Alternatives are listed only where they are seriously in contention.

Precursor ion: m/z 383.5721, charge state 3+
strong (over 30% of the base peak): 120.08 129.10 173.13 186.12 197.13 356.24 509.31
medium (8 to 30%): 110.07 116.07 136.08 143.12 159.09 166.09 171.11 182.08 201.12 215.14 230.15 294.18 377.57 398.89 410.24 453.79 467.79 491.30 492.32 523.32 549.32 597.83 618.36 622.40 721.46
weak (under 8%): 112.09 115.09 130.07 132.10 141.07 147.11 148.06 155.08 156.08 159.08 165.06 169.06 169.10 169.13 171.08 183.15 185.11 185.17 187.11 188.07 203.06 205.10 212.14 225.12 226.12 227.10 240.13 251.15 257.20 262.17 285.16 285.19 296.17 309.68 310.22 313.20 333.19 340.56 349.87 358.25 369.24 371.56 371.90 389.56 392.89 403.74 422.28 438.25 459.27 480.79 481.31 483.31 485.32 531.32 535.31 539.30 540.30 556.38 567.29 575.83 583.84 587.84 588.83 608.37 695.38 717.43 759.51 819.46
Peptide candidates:
1. ELGKVVTKKF (confident)
Modified residues: none; Formula: C54H93N13O14; Precursor mass error: -1.8 ppm; Intensity explained: 28%; Observed mass: 1147.694 Da
Marked peaks:
120.08	immonium F
509.31	b5-H2O
377.57	precursor-H2O^3
294.18	y2
523.32	y4
453.79	y8^2
492.32	b9^2
215.14	a2
410.24	b4-H2O
166.09	y1
622.40	y5
721.46	y6
285.19	int GKV
422.28	y3
483.31	b9-H2O^2
358.25	int TKK
262.17	y4^2
608.37	b6-H2O
225.12	b2-H2O
340.56	y9^3

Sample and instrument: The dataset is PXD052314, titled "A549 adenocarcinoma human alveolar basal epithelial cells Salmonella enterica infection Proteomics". Organisms in this study: Escherichia coli and Homo sapiens. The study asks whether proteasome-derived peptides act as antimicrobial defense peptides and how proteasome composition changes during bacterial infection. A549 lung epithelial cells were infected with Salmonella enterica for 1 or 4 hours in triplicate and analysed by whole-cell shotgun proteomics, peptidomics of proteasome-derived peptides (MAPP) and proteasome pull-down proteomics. Conditions of this sample: strain: A549; material: cells. Protease: none. MS instrument: Orbitrap Exploris 480 | fragmentation: HCD.